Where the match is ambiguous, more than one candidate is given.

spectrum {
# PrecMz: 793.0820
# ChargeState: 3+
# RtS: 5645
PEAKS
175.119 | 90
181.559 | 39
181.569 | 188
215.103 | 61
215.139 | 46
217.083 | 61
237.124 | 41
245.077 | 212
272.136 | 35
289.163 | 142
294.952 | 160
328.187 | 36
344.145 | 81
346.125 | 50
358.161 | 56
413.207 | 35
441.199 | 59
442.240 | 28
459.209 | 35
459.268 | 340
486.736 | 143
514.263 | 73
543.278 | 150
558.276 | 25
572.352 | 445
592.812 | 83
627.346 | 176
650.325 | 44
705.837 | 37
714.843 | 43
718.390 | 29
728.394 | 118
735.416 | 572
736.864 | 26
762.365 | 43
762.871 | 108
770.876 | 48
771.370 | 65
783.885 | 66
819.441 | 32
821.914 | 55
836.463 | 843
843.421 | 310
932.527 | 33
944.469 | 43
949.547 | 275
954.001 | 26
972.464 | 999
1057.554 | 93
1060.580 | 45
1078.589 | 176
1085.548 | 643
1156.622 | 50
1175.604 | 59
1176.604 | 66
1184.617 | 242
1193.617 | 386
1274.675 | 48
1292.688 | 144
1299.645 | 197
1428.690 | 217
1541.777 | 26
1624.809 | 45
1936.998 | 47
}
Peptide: RVEEITDEIVDELTYLK[+42.0106]NR, secure, 99%
Modified residues: acetylation on K17
Formula: C103H169N27O37
Precursor mass error: +2.9 ppm
Explained intensity: 91%
Bond coverage: 15 of 18
Order not shown by the fragments: R1-E4
Peaks accounted for: {"175.119": "y1", "215.103": "VD internal", "215.139": "IT internal", "217.083": "TD internal", "245.077": "DE internal", "272.136": "y2-NH3", "289.163": "y2", "328.187": "IVD internal", "344.145": "VDE internal", "346.125": "TDE internal", "358.161": "VEE internal", "413.207": "b7-H2O 2+", "442.240": "y3-NH3", "459.209": "EITD internal", "459.268": "y3", "486.736": "b8 2+", "514.263": "b4", "543.278": "b9 2+", "572.352": "y4", "592.812": "b10 2+", "627.346": "b5", "650.325": "b11 2+", "705.837": "b12-H2O 2+", "714.843": "b12 2+", "718.390": "y5-NH3", "728.394": "b6", "735.416": "y5", "762.871": "b13-NH3 2+", "819.441": "y6-NH3", "821.914": "b14 2+", "836.463": "y6", "843.421": "b7", "932.527": "y7-NH3", "944.469": "a8", "949.547": "y7", "972.464": "b8", "1057.554": "a9", "1060.580": "y8-H2O", "1078.589": "y8", "1085.548": "b9", "1156.622": "a10", "1175.604": "y9-H2O", "1176.604": "y9-H2O isotope", "1184.617": "b10", "1193.617": "y9", "1274.675": "y10-H2O", "1292.688": "y10", "1299.645": "b11", "1428.690": "b12", "1541.777": "b13", "1624.809": "b14-H2O"}

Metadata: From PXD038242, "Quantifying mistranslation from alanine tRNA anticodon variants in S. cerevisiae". Organism: Saccharomyces cerevisiae. Proteins were digested with trypsin. Spectra from Orbitrap Eclipse, fragmentation method HCD.